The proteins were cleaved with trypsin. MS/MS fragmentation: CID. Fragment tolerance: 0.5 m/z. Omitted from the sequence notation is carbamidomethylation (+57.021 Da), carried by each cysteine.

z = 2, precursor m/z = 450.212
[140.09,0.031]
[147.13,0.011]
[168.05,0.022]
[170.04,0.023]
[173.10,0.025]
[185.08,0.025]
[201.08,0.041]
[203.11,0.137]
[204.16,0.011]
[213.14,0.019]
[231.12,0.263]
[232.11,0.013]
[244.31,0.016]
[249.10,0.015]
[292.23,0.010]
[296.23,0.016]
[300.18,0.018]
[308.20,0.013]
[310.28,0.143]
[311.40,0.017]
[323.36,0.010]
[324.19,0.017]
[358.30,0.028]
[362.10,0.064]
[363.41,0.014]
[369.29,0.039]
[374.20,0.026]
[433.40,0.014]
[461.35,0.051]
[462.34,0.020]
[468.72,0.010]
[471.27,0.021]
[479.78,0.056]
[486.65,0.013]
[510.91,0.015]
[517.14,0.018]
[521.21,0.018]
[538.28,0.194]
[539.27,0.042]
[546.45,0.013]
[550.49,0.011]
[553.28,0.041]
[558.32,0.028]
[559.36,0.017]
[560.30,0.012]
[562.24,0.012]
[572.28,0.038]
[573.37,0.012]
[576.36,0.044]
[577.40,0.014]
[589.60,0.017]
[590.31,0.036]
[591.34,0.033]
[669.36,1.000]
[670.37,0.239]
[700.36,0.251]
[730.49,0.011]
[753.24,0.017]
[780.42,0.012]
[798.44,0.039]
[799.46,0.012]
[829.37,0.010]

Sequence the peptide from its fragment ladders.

The precursor, m/z 450.212 with charge state 2+, has neutral mass 898.409 Da.

y ions in order from the C-terminus, measured from water plus a proton (19.018):
y2 310.28: +291.26 = possibly C(+57.02) + M, or K/Q + Y
y4 538.28: +228.00 = possibly D + L/I, or E + V, or M + P, or N + N
y5 669.36: +131.08 = M
y6 798.44: +129.08 = E
Remainder from the last y ion to MH+: 100.98 = T

b-ion ladder, read starting at the N-terminus, from a single proton (1.007):
b2 231.12: +230.11 = possibly D + D, or E + T, or M + V
b3 362.10: +130.98 = M
b4 461.35: +99.25 = V
b5 590.31: +128.96 = E
Beyond the last b ion, up to the whole peptide (MH+, less water): 291.10 = possibly C(+57.02) + M, or K/Q + Y

What the steps support is TEMVE(291.26 Da); they leave the rest open.

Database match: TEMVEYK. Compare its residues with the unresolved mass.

YK accounts for the 291.26 gap (calc. 291.158).
The peptide's calculated mass is 898.411 Da.

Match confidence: 0.99
Marked peaks: 310.28 [y2]; 538.28 [y4]; 669.36 [y5]; 798.44 [y6]; 231.12 [b2]; 362.10 [b3]; 461.35 [b4]; 590.31 [b5]; 572.28 [b5-H2O]; 203.11 [a2]; 462.34 [b4 isotope]; 539.27 [y4 isotope]; 573.37 [b5-H2O isotope]; 670.37 [y5 isotope]; 799.46 [y6 isotope]